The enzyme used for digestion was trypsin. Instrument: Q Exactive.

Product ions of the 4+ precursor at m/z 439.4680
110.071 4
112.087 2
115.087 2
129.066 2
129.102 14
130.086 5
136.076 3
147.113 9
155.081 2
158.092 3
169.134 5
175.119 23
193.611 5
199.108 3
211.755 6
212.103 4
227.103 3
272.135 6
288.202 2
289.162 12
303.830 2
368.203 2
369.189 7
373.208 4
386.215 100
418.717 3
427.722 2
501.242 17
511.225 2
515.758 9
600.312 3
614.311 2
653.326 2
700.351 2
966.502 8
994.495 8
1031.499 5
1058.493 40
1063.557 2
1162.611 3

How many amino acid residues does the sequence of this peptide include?
A total of 15 residues.

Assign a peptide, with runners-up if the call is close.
{"YHRRPGSM[Oxidation]GPVDPNR": "98%"}

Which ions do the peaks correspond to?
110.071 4 imm H
112.087 2 imm R-NH3
115.087 2 n/a
129.066 2 n/a
129.102 14 n/a
130.086 5 n/a
136.076 3 imm Y
147.113 9 n/a
155.081 2 PG internal
158.092 3 y1-NH3
169.134 5 n/a
175.119 23 y1
193.611 5 y3 2+
199.108 3 n/a
211.755 6 n/a
212.103 4 PN internal
227.103 3 n/a
272.135 6 y2-NH3
288.202 2 n/a
289.162 12 y2
303.830 2 n/a
368.203 2 y3-H2O
369.189 7 y3-NH3
373.208 4 n/a
386.215 100 y3
418.717 3 b7-H2O 2+
427.722 2 b7 2+
501.242 17 y4
511.225 2 n/a
515.758 9 n/a
600.312 3 y5
614.311 2 n/a
653.326 2 n/a
700.351 2 n/a
966.502 8 n/a
994.495 8 b9-CH4SO
1031.499 5 n/a
1058.493 40 b9
1063.557 2 n/a
1162.611 3 n/a